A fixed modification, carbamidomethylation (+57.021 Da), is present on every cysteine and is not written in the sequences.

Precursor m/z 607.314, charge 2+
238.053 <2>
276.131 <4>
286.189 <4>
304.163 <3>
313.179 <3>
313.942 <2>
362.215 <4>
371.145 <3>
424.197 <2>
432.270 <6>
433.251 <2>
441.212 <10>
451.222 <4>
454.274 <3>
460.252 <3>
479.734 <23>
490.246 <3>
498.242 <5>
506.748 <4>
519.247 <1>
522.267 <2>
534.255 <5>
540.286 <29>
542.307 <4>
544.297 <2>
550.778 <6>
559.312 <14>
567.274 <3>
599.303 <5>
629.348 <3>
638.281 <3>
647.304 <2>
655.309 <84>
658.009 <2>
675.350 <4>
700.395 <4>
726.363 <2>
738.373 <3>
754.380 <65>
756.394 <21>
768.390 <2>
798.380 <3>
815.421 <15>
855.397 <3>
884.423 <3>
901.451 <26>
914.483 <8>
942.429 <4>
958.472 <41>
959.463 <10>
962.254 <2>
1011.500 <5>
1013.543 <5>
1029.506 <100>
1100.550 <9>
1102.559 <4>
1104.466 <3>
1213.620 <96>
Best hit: LAAGFVDVHER, confident
Modified residues: none
Elemental formula: C54H84N16O16
Theoretical neutral mass: 1212.6251 Da
Intensity explained: 77%
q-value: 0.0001
Protein match: S-adenosyl-L-methionine-dependent methyltransferase (PDIGIT_LOCUS3039, A0A9W4XRF3)
Taxon: Periconia digitata
Precursor neutral mass: 1212.613 Da
Specificity: one end was not made by the enzyme
Marked peaks: {"304.163": "y2", "441.212": "y3", "540.286": "y4", "655.309": "y5", "754.380": "y6", "901.451": "y7", "451.222": "y7++", "958.472": "y8", "479.734": "y8++", "1029.506": "y9", "1100.550": "y10", "550.778": "y10++", "460.252": "b5", "559.312": "b6", "424.197": "y3-NH3", "522.267": "y4-H2O", "638.281": "y5-NH3", "884.423": "y7-NH3", "1011.500": "y9-H2O", "506.748": "y9-NH3++", "1213.620": "prec", "276.131": "int(AGF)"}

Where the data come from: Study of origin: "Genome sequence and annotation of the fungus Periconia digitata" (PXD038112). In terms of species, the sample is from Periconia digitata. Sample details: strain: Y3 (CNCM I-4278); material: mycelium. Proteins were cut into peptides with trypsin. Data acquired on timsTOF Pro.